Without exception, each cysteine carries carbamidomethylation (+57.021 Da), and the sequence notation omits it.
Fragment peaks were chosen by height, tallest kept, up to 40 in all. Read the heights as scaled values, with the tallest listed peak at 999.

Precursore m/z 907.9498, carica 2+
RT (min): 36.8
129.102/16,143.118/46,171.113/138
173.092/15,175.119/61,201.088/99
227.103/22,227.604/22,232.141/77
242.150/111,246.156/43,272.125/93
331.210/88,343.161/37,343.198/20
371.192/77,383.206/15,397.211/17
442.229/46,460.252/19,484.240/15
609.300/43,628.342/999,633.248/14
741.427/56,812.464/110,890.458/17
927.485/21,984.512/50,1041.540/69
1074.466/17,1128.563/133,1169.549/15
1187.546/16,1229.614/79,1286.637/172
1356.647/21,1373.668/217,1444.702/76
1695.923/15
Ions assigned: 175.12 -> y1+ +R, 232.14 -> y2+ +G, 331.21 -> y3+ +V, 460.25 -> y4+ +E, 628.34 -> y6+ +PA, 741.43 -> y7+ +I, 812.46 -> y8+ +A, 927.49 -> y9+ +D, 1041.54 -> y10+ +N, 1128.56 -> y11+ +S, 1229.61 -> y12+ +T, 1286.64 -> y13+ +G, 1373.67 -> y14+ +S, 1444.70 -> y15+ +A, 171.11 -> b2+ +AV, 242.15 -> b3+ +A, 371.19 -> b4+ +E, 442.23 -> b5+ +A, 1074.47 -> b12+, 1187.55 -> b13+ +I, 1356.65 -> y14-NH3+, 1169.55 -> b13-H2O+, 143.12 -> a2+, 343.20 -> a4+, 173.09 -> internal AE-CO, 201.09 -> internal AE, 272.13 -> internal AEA, 397.21 -> internal DAIP
Hits:
1. AVAEASGTSNDAIPAEVGR (prob. 99%)
Modifications: none
Elemental formula: C74H123N23O30
Error: +2.4 ppm
Backbone bonds with an ion: 16 of 18
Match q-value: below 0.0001
From protein: Mechanosensitive ion channel/cyclic nucleotide-binding domain protein (MXAN_2799, Q1D8K7)
Protein's organism: Myxococcus xanthus
Measured neutral mass: 1813.885 Da
Order not shown by the fragments: A1-V2, P14-A15

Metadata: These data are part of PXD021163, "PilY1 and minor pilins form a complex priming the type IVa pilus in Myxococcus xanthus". Derived from Myxococcus xanthus DK 1622. Sample details: strain: DK1622 derivative. Protein digestion was performed with trypsin. These spectra were measured on Q Exactive.